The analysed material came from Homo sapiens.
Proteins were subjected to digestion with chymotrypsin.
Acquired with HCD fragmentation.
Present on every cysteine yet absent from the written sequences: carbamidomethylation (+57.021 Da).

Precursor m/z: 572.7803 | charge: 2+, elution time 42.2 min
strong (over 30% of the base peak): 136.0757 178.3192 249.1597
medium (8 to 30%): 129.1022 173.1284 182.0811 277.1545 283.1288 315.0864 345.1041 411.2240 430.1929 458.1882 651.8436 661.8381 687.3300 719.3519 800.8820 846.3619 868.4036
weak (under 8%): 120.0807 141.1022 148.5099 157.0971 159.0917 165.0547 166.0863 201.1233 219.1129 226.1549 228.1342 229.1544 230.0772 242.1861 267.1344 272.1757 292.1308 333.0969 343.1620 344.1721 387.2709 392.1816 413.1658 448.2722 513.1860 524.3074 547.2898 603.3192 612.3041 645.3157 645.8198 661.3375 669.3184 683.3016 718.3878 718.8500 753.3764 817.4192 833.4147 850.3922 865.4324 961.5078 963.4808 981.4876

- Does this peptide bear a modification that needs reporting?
  No, nothing to report.

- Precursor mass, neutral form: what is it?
  1143.546 Da, found by subtracting 1.00728 from the m/z and multiplying the difference by 2.

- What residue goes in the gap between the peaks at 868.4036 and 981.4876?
  The two peaks differ by 113.0840; this matches leucine or isoleucine (L/I), residue mass 113.0841.

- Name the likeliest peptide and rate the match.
  YLDDNIKTY
Est. probability: 0.99

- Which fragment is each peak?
  y1	182.0811
y2	283.1288
y3	411.2240
y4	524.3074
y6	753.3764
y7	868.4036
y8	981.4876
b2	277.1545
b3	392.1816
b8	963.4808
y7-H2O	850.3922
a2	249.1597
NI internal	228.1342
DN internal	230.0772
IK internal	242.1861
DNI internal	343.1620
DDN internal	345.1041
LDDN internal	458.1882
immonium Y	136.0757